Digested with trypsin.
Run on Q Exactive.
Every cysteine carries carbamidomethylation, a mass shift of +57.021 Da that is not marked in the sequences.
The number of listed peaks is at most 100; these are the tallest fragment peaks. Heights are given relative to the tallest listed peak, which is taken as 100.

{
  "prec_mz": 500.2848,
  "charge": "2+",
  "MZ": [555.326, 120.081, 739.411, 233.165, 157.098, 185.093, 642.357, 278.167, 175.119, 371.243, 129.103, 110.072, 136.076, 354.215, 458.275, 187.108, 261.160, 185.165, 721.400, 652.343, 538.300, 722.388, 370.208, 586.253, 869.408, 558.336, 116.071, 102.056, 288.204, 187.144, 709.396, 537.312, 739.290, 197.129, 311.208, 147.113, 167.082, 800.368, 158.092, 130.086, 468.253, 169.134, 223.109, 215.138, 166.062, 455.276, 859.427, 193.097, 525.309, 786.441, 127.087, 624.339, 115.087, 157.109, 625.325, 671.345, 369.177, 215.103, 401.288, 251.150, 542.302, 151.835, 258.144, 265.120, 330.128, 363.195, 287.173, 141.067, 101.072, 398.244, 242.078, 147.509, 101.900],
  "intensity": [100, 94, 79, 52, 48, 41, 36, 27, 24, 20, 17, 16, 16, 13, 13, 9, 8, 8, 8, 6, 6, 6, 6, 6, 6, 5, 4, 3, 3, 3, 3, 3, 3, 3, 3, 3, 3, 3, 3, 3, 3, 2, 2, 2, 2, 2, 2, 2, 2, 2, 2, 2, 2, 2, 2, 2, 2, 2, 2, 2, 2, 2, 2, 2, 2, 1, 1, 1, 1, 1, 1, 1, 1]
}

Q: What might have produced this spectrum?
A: FLPSPSPVR, 99%

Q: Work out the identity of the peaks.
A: 120.08 -> F immonium, 157.10 -> internal PS-28, 157.11 -> y1-18, 158.09 -> y1-17, 167.08 -> internal PS-18, 169.13 -> internal PV-28, 175.12 -> y1, 185.09 -> internal PS, 197.13 -> internal PV, 233.17 -> a2, 261.16 -> b2, 278.17 -> y5^2+, 354.22 -> y3-17, 369.18 -> internal PSPS, 370.21 -> y7^2+, 371.24 -> y3, 458.28 -> y4, 537.31 -> y5-18, 538.30 -> y5-17, 542.30 -> b5, 555.33 -> y5, 625.33 -> y6-17, 642.36 -> y6, 721.40 -> y7-18, 722.39 -> y7-17, 739.41 -> y7

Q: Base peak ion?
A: Ion y5 is the peak at m/z 555.326: the last 5 residues (PSPVR), charge 1+.

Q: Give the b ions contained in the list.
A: b2 and b5.

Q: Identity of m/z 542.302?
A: mz=542.302; ion=b5; description=the first 5 residues (FLPSP), charge 1+